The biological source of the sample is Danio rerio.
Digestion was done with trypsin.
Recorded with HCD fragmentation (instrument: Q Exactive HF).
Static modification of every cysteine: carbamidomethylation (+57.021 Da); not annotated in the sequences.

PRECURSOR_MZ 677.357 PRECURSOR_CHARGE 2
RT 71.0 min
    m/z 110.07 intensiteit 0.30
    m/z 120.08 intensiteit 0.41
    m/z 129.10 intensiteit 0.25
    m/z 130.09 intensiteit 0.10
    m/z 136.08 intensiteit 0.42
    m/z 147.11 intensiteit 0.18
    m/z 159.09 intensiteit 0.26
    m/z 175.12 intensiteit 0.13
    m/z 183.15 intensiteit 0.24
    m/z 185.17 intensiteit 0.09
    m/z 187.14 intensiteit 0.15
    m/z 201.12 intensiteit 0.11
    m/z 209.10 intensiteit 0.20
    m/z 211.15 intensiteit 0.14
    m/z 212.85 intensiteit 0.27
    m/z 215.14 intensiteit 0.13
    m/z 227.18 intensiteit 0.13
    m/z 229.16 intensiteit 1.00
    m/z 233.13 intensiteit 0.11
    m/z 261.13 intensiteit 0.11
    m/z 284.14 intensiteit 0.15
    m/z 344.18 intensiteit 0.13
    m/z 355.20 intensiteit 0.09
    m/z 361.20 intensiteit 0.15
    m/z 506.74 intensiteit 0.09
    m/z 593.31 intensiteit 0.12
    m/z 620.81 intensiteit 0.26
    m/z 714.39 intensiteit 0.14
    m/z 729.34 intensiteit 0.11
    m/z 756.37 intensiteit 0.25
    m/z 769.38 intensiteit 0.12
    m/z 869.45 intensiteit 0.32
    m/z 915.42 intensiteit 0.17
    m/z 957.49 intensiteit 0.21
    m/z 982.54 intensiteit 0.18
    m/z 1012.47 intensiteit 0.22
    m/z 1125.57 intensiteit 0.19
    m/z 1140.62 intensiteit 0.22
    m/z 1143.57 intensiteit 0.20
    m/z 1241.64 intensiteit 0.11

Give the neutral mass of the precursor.
Neutral mass: 1352.699 Da; formula: (m/z − 1.00728) × 2.

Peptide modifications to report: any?
No, none.

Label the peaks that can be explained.
y2 +PL (229.16); y3 +D (344.18); y8 (957.49); y9 +W (1143.57); y10 2+ +P (620.81); b2 +LP (211.15); b6 (769.38); b9 +LQD (1125.57); a2 (183.15); immonium W (159.09)

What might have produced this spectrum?
LPWEDKLQDPL (prob. 0.99)

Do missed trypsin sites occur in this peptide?
1 missed: after K6.